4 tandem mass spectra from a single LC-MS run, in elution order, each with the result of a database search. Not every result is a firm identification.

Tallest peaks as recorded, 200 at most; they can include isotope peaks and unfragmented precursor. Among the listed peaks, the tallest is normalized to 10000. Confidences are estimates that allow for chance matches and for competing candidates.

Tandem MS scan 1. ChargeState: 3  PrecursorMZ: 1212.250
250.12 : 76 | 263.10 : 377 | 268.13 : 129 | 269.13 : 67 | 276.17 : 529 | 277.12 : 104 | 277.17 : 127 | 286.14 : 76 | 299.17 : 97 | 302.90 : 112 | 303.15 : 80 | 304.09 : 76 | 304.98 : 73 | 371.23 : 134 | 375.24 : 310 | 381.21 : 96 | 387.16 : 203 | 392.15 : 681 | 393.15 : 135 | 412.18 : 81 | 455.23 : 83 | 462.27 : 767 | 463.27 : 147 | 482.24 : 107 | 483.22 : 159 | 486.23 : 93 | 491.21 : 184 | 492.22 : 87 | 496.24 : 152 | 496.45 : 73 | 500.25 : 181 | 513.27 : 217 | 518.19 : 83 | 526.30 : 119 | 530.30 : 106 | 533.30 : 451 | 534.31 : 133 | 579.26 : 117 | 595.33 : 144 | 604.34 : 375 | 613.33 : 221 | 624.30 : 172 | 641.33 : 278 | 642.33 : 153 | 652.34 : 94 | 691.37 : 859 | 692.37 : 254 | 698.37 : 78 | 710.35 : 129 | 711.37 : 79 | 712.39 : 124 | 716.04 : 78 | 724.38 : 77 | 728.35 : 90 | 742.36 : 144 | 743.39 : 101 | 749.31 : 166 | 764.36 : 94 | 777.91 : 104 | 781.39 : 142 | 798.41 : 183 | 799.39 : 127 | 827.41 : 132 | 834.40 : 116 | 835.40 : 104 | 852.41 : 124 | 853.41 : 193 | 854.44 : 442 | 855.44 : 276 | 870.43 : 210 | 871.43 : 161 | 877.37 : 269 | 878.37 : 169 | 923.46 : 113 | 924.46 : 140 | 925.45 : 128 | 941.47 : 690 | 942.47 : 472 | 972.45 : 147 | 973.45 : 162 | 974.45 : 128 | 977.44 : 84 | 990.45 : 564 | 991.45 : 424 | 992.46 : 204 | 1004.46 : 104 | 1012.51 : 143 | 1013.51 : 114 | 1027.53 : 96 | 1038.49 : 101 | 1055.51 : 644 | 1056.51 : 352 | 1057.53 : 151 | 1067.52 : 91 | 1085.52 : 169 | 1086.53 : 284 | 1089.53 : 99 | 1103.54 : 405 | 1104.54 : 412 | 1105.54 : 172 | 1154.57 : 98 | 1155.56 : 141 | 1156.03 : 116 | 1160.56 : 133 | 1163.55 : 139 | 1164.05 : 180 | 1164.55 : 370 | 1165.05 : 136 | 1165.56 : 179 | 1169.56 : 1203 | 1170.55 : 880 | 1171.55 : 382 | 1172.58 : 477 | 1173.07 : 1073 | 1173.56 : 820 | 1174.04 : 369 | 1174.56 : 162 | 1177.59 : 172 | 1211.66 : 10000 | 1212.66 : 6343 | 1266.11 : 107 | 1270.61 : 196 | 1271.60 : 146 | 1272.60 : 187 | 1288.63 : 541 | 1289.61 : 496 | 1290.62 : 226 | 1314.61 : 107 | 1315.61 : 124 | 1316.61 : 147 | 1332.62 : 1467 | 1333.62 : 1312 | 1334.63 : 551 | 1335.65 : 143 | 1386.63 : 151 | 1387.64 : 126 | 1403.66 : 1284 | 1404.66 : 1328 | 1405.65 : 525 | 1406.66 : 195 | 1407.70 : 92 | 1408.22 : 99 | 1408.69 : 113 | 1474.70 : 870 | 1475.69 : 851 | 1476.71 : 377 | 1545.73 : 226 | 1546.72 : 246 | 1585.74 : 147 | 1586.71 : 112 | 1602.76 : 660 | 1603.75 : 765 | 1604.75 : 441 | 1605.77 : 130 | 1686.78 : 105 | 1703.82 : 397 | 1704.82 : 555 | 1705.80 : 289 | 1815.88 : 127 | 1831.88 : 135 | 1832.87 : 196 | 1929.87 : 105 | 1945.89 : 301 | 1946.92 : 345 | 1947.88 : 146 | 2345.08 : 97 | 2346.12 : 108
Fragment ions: y2 = 276.17; y3 = 375.24; y4 = 462.27; y5 = 533.30; y6 = 604.34; y7 = 691.37; y8 = 854.44; y9 = 941.47; y10 = 1055.51; y11 = 1169.56; y12 = 1332.62; y13 = 1403.66; y14 = 1474.70; y15 = 1545.73; y16 = 1602.76; y17 = 1703.82; y17(2+) = 852.41; y19 = 1945.89; y19(2+) = 973.45; b2 = 263.10; b3 = 392.15; b4 = 491.21; b8 = 749.31; b9 = 877.37; b10 = 990.45; b11 = 1103.54; b12 = 1160.56; b13 = 1288.63; y9-H2O = 923.46; y10-NH3 = 1038.49; y12-H2O = 1314.61; y13-NH3 = 1386.63; y15-H2O(2+) = 764.36; y16-NH3 = 1585.74; y17-NH3 = 1686.78; y23-H2O(2+) = 1163.55; b10-H2O = 972.45; b11-H2O = 1085.52; b13-H2O = 1270.61; internal PST-H2O = 268.13; internal FE = 277.12; internal PST = 286.14; internal GQL = 299.17; internal PSTIN = 513.27; internal PSTINQ = 641.33; y2 M+1 = 277.17; b3 M+1 = 393.15; y4 M+1 = 463.27; b4 M+1 = 492.22; y5 M+1 = 534.31; internal PSTINQ M+1 = 642.33; y7 M+1 = 692.37; y8 M+1 = 855.44; b9 M+1 = 878.37; y9 M+1 = 942.47; b10 M+1 = 991.45; b10 M+2 = 992.46; y10 M+1 = 1056.51; b11-H2O M+1 = 1086.53; b11 M+1 = 1104.54; b11 M+2 = 1105.54; y23-H2O(2+) M+1 = 1164.05; y23-H2O(2+) M+2 = 1164.55; y23-H2O(2+) M+3 = 1165.05; y11 M+1 = 1170.55; y11 M+2 = 1171.55; y12-H2O M+1 = 1315.61; y12-H2O M+2 = 1316.61; y12 M+1 = 1333.62; y12 M+2 = 1334.63; y13-NH3 M+1 = 1387.64; y13 M+1 = 1404.66; y13 M+2 = 1405.65; y13 M+3 = 1406.66; y14 M+1 = 1475.69; y14 M+2 = 1476.71; y15 M+1 = 1546.72; y16 M+1 = 1603.75; y16 M+2 = 1604.75; y16 M+3 = 1605.77; y17 M+1 = 1704.82
Suggested sequence: DFEVSGGGQLLGQPSTINQTGAAAYNNSYSAASVTR selected as M+3 (95%)
Modifications: none; Calculated mass: 3630.7186 Da; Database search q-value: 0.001

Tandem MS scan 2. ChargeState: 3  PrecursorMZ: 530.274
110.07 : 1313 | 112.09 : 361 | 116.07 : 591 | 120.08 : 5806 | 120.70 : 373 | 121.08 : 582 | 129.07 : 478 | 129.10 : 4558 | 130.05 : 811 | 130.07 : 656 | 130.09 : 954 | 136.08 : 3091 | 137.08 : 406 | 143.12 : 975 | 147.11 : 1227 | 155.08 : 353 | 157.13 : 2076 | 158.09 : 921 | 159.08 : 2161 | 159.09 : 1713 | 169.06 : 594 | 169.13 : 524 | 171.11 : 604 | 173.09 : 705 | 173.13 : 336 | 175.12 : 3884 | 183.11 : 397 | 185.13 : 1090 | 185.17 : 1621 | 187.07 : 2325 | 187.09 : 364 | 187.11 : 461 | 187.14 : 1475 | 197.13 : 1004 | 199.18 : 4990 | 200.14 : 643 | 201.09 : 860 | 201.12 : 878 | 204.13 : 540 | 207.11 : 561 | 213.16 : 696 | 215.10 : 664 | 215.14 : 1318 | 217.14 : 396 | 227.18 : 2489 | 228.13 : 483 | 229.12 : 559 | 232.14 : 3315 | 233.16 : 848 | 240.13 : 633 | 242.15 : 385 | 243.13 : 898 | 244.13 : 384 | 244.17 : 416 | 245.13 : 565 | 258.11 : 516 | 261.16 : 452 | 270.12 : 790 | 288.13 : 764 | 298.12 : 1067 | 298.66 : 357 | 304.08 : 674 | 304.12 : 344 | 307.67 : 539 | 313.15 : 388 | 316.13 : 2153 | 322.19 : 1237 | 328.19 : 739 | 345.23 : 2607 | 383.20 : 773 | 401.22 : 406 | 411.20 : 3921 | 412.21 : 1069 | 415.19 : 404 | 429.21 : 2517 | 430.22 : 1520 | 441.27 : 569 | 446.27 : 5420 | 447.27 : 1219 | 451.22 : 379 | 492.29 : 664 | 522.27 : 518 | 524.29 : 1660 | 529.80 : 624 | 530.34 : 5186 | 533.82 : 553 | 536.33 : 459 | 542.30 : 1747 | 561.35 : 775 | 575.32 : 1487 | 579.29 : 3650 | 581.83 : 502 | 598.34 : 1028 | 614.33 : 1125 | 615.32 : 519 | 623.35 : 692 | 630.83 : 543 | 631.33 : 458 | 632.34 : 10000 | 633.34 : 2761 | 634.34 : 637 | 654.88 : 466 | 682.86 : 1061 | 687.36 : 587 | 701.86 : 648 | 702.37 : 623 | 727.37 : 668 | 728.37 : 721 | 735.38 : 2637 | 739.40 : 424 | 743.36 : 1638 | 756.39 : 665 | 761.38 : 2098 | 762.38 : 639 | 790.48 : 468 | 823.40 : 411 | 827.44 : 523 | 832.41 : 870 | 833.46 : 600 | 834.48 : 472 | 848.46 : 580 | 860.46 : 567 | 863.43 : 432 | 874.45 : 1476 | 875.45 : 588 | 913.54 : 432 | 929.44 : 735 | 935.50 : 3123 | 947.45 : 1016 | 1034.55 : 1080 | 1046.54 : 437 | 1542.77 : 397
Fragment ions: y1 = 175.12; y2 = 232.14; y3 = 345.23; y4 = 446.27; y5 = 575.32; y6 = 632.34; y7 = 761.38; y9 = 947.45; b2 = 316.13; b3 = 429.21; b4 = 542.30; b6 = 756.39; b7 = 827.44; y1-NH3 = 158.09; y6-H2O = 614.33; y6-H2O(2+) = 307.67; y9-H2O = 929.44; b2-H2O = 298.12; b3-H2O = 411.20; b4-H2O = 524.29; b5-H2O = 623.35; a2 = 288.13; a3 = 401.22; internal AEG = 258.11; internal LVD = 328.19; internal LLVD = 441.27; immonium R-NH3 = 112.09; immonium W = 159.09; b3-H2O M+1 = 412.21; y4 M+1 = 447.27; y6 M+1 = 633.34; y6 M+2 = 634.34
Suggested sequence: EWLLVDAEGETLGR selected as M+1 (99%)
Modifications: none; Calculated mass: 1586.7940 Da; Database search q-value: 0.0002

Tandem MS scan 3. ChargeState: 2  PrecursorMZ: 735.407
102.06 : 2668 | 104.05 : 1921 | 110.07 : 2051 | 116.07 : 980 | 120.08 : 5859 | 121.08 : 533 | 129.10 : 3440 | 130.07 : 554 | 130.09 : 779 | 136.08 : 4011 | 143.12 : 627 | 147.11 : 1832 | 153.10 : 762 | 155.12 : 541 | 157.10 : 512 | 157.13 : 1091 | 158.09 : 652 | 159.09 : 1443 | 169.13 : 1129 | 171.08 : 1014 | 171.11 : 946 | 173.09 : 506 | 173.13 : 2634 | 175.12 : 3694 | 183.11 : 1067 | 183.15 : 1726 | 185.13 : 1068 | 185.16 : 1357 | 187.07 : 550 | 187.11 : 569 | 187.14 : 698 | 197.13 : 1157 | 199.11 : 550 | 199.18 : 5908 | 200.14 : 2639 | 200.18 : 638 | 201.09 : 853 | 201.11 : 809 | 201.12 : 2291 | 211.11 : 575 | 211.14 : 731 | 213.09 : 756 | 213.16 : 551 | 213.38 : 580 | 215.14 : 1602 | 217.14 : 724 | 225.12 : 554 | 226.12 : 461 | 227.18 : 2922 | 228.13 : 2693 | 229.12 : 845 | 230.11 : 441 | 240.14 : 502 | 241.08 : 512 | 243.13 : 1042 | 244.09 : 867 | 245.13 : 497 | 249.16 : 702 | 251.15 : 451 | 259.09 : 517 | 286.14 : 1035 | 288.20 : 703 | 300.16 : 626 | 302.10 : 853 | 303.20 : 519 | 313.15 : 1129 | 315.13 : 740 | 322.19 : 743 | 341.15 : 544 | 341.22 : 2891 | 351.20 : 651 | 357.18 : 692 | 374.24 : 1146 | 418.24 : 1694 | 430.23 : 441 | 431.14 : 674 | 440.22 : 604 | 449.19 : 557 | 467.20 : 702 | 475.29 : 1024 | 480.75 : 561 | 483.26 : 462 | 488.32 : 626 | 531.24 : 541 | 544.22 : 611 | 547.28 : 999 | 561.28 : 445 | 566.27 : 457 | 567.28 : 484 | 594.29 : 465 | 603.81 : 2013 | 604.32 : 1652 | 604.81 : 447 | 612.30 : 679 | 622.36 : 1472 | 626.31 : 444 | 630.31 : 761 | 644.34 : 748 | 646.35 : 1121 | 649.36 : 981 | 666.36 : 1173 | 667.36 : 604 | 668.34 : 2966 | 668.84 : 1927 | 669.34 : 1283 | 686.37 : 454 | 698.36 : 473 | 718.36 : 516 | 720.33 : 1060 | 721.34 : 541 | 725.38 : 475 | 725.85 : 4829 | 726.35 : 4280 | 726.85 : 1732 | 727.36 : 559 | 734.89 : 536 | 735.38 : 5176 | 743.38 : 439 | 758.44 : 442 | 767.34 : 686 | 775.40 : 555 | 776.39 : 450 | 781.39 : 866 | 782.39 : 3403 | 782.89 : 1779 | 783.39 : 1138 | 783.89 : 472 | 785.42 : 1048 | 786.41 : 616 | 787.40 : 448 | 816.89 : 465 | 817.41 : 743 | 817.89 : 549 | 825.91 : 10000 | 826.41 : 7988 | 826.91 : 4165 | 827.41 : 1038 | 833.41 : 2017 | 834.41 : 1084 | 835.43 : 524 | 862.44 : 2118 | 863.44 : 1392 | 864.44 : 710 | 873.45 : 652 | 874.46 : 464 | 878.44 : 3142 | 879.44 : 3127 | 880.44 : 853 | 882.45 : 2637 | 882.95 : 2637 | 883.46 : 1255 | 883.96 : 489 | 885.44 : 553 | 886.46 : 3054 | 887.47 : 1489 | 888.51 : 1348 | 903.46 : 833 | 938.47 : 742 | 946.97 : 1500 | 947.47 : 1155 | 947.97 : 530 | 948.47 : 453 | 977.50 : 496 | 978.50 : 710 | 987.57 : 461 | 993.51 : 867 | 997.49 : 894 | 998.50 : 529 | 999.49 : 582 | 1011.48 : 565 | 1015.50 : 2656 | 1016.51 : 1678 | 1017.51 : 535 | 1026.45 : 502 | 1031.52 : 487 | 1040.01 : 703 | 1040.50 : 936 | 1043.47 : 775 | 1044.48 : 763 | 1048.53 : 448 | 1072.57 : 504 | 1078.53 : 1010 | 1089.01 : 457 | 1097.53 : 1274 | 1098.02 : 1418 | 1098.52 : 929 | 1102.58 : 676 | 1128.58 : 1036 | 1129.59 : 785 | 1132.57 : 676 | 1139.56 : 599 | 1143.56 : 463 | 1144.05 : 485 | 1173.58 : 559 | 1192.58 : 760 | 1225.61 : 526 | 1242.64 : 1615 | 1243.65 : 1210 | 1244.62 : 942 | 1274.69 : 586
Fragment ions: y1 = 147.11; y3 = 303.20; y4 = 374.24; y5 = 475.29; y6 = 622.36; y7 = 785.42; y8 = 886.46; y9 = 1015.50; y10 = 1128.58; y11 = 1242.64; b2 = 227.18; b3 = 341.22; y1-H2O = 129.10; y1-NH3 = 130.09; y9-H2O = 997.49; y11-NH3 = 1225.61; b8-NH3 = 977.50; b9-NH3 = 1078.53; a2 = 199.18; internal AGV = 228.13; internal TAG = 230.11; internal NLE = 357.18; immonium E = 102.06; immonium F = 120.08; immonium Y = 136.08; immonium F M+1 = 121.08; a2 M+1 = 200.18; y8 M+1 = 887.47; b8-NH3 M+1 = 978.50; y9-H2O M+1 = 998.50; y9 M+1 = 1016.51; y9 M+2 = 1017.51; y10 M+1 = 1129.59; y11 M+1 = 1243.65
Suggested sequence: LLNLETYFTAGVK selected as M+1 (99%)
Modifications: none; Calculated mass: 1467.7973 Da; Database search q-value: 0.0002; Protein match: Ribosome-binding ATPase YchF (ychF, A0A223VAU1)

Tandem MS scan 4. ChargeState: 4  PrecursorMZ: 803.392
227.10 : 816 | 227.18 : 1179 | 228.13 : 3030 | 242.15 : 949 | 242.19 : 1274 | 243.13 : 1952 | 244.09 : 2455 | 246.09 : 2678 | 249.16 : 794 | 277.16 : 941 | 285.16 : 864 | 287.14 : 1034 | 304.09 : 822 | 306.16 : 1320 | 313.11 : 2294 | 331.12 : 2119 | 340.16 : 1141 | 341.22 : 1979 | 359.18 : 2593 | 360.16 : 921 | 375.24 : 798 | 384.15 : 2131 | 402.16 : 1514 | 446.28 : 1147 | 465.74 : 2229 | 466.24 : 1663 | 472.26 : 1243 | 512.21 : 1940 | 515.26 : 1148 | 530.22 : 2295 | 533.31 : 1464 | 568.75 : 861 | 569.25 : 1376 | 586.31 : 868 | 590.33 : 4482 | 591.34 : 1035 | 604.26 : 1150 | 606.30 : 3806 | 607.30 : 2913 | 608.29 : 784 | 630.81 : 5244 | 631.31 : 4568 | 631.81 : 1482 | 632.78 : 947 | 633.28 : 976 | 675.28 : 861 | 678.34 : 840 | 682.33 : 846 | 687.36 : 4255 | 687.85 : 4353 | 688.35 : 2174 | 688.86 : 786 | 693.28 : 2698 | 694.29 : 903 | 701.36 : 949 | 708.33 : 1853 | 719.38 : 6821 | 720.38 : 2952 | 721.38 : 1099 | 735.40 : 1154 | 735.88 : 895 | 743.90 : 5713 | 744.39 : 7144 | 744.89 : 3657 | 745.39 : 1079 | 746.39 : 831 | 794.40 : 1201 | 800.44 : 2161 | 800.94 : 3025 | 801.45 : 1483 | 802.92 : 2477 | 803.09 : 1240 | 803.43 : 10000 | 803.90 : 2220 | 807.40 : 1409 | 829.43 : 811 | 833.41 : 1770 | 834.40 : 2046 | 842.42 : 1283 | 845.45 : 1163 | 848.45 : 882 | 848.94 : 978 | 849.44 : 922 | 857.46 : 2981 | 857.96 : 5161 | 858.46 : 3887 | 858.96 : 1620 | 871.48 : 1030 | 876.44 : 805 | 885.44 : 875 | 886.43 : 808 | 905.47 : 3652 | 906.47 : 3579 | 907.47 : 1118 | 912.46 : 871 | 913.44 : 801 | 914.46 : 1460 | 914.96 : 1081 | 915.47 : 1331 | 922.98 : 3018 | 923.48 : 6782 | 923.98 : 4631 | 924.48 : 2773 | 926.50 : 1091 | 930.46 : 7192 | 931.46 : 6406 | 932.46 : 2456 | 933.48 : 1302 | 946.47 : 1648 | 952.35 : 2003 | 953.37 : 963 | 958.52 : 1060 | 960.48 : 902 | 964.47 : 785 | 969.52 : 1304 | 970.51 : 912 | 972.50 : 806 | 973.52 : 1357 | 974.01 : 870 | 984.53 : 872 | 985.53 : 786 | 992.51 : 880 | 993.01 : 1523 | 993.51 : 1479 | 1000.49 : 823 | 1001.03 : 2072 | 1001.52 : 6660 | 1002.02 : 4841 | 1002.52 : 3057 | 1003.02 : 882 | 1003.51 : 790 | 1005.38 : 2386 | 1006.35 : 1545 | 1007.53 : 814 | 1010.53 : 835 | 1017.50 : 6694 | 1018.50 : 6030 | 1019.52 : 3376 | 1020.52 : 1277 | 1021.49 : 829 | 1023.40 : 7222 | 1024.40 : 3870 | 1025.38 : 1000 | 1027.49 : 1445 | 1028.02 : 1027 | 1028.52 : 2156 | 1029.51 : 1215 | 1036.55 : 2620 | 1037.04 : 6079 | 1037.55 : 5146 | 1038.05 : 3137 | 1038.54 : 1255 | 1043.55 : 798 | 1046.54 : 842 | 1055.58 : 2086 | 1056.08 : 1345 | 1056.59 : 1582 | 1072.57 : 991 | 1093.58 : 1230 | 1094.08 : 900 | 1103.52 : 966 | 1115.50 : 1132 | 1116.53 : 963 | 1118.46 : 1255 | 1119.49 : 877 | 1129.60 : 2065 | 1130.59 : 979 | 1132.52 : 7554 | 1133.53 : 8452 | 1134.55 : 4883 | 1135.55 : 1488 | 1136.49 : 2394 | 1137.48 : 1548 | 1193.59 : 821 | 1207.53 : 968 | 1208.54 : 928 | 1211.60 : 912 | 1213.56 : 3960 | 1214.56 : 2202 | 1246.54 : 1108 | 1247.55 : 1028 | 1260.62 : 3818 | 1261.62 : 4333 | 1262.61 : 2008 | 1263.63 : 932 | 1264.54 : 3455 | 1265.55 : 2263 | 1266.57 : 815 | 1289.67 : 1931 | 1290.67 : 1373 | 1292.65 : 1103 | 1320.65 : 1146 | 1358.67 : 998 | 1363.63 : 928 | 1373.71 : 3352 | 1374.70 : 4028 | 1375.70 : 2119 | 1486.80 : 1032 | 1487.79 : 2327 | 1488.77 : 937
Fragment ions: y3 = 375.24; y4 = 446.28; y5 = 533.31; y6 = 590.33; y7 = 719.38; y8 = 833.41; y9 = 930.46; y9(2+) = 465.74; y10 = 1017.50; y11 = 1132.52; y12 = 1260.62; y12(2+) = 630.81; y13 = 1373.71; y13(2+) = 687.36; y14 = 1486.80; y14(2+) = 743.90; y15(2+) = 800.44; y16(2+) = 857.96; y17(2+) = 923.48; y19(2+) = 1001.52; y20(2+) = 1037.04; y21(2+) = 1093.58; b3 = 244.09; b4 = 331.12; b5 = 402.16; b6 = 530.22; b7 = 693.28; b10 = 952.35; b11 = 1023.40; b12 = 1136.49; b13 = 1207.53; b14 = 1264.54; b15 = 1363.63; y7-H2O = 701.36; y9-H2O = 912.46; y9-NH3 = 913.44; y11-NH3 = 1115.50; y13-H2O(2+) = 678.34; y14-NH3(2+) = 735.40; y17-H2O(2+) = 914.46; y19-H2O(2+) = 992.51; y19-NH3(2+) = 993.01; y20-H2O(2+) = 1028.02; y20-NH3(2+) = 1028.52; b4-H2O = 313.11; b5-H2O = 384.15; b6-H2O = 512.21; b7-H2O = 675.28; b11-H2O = 1005.38; b12-H2O = 1118.46; b14-H2O = 1246.54; internal II = 227.18; internal AGV = 228.13; internal IAG = 242.15; internal LK = 242.19; internal SAQ = 287.14; internal IAGV = 341.22; internal AGVM = 359.18; internal MN[+0.9840]I = 360.16; y9(2+) M+1 = 466.24; y13(2+) M+1 = 687.85; y13(2+) M+2 = 688.35; y13(2+) M+3 = 688.86; b7 M+1 = 694.29; y7 M+1 = 720.38; y7 M+2 = 721.38; y14(2+) M+1 = 744.39; y14(2+) M+2 = 744.89; y14(2+) M+3 = 745.39; y15(2+) M+1 = 800.94; y16(2+) M+1 = 858.46; y16(2+) M+2 = 858.96; y17-H2O(2+) M+1 = 914.96; y17(2+) M+1 = 923.98; y17(2+) M+2 = 924.48; y19-NH3(2+) M+1 = 993.51; y19(2+) M+1 = 1002.02; y19(2+) M+2 = 1002.52; y19(2+) M+3 = 1003.02; y10 M+1 = 1018.50; b11 M+1 = 1024.40; y20(2+) M+1 = 1037.55; y20(2+) M+2 = 1038.05; y21(2+) M+1 = 1094.08; y11 M+1 = 1133.53; b12 M+1 = 1137.48; b13 M+1 = 1208.54; b14-H2O M+1 = 1247.55; y12 M+1 = 1261.62; y12 M+2 = 1262.61; b14 M+1 = 1265.55; y13 M+1 = 1374.70; y13 M+2 = 1375.70
Suggested sequence: DGASAQYGSDAIAGVMN[+0.9840]IILKDSPNEGSATVR selected as M+2 (75%); DGASAQYGSDAIAGVMNIILKDSPNEGSATVR selected as M+3 (15%)

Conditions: The analysed material came from Maribacter sp. MAR_2009_72. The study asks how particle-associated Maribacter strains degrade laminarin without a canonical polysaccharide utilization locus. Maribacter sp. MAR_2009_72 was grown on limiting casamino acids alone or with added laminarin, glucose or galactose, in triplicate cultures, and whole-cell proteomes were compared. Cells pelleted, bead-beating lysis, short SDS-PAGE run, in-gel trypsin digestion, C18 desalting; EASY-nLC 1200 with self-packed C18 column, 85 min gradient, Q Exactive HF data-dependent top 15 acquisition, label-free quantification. Recorded for this sample: strain: MAR_2009_72 (DSM 29384); material: cells; medium: HaHa_100V with 0.3 g/L casamino acids; treatment: galactose; dose: 2 g/L; time: harvest at OD600 0.25. The digesting enzyme was trypsin. Recorded with HCD fragmentation (instrument: Q Exactive HF).